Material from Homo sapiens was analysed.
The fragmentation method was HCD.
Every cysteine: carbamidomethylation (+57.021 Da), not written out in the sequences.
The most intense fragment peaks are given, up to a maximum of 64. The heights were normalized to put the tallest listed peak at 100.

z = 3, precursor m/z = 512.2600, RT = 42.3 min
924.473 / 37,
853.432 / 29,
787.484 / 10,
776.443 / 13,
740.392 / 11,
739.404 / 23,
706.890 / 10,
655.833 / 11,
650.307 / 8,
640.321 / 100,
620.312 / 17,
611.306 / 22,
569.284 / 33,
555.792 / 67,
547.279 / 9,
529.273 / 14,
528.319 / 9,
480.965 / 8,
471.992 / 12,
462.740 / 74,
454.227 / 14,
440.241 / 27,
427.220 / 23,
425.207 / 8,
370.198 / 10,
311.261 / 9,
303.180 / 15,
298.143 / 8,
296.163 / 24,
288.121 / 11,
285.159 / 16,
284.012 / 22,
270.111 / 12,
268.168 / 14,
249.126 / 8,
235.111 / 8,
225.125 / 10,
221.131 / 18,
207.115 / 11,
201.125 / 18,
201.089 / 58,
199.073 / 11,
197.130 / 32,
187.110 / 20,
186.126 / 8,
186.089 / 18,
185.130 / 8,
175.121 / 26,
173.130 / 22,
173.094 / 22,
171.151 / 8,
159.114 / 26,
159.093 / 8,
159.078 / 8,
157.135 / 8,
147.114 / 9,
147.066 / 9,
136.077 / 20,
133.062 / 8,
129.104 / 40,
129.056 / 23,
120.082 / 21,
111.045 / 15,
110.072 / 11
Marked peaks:
175.121,y_1 +R
303.180,y_2 +Q
440.241,y_3 +H
569.284,y_4 +E
640.321,y_5 +A
370.198,y_6 2+ +V
853.432,y_7 +N
427.220,y_7 2+
924.473,y_8 +A
462.740,y_8 2+
555.792,y_10 2+ +SV
620.312,y_11 2+ +E
655.833,y_12 2+ +A
225.125,b_2 +(pyro)-QL
296.163,b_3 +A
425.207,b_4 +E
611.306,b_6 +SV
454.227,y_8-NH3 2+
547.279,y_10-NH3 2+
207.115,b_2-H2O
197.130,a_2
268.168,a_3
157.135,LA-CO internal
159.114,SV-CO internal
173.094,AE-CO internal
185.130,LA internal
186.089,AN internal
187.110,SV internal
201.089,AE internal
270.111,AES-H2O internal
285.159,VAN internal
288.121,AES internal
110.072,imm H
Sequence: (pyro)-QLAESVANVAEHQR
Posterior probability: 0.99
Other contenders: none found
PTMs: cyclisation to pyroglutamate on the N-terminus
Molecular formula: C64H103N21O23
Precursor mass error: +3.0 ppm
Matched intensity: 66%
Cleavages seen: 11 of 13
Protein: Epidermal growth factor receptor kinase substrate 8 (EPS8, Q12929)
Residues: 455-468
Organism: Homo sapiens
Observed mass: 1533.758 Da
Residues the ladder does not order: Q1-L2, S5-V6